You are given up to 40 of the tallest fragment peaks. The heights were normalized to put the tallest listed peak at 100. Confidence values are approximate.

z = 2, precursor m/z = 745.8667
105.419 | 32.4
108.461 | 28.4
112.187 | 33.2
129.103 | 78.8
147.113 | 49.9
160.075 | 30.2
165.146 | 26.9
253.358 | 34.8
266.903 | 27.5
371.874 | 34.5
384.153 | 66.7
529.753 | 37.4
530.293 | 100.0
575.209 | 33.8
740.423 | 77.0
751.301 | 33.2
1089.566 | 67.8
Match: GAGSEPDHPLPQGTK [0.90]
Mods: none; Monoisotopic mass: 1489.7161 Da; Precursor error: +1.8 ppm; Explained intensity: 64%; Backbone bonds with an ion: 5 of 14; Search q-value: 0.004; Organism: Mus musculus; Precursor neutral mass: 1489.719 Da
Interpreted peaks: y5 (530.293), y1-18 (129.103), y7 (740.423), y10 (1089.566), b5-18 (384.153), y1 (147.113), b11^2+ (529.753), b8 (751.301)

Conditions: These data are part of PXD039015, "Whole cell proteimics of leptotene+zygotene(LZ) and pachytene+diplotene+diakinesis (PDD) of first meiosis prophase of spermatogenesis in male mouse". The sample was sourced from Mus musculus. The enzyme used for digestion was trypsin. Spectra were recorded on Q Exactive Plus using HCD fragmentation.